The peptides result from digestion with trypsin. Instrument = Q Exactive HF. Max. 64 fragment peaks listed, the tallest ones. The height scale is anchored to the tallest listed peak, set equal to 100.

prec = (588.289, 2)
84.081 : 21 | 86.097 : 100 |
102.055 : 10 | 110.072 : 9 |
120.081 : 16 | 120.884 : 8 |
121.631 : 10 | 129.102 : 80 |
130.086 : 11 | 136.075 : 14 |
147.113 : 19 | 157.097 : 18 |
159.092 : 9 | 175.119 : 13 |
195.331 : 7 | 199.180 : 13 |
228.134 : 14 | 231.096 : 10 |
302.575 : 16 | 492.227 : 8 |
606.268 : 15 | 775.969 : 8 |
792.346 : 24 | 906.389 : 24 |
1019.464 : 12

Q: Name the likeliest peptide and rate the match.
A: GVLNWNDTEK [high]

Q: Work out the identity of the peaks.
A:
ion	m/z
Imm-K-NH3	84.081
Imm-L/I	86.097
Imm-E	102.055
a2	129.102
y1-NH3	130.086
y1	147.113
b2	157.097
Imm-W	159.092
LN internal	228.134
TE internal	231.096
y4	492.227
y5	606.268
y6	792.346
y7	906.389
y8	1019.464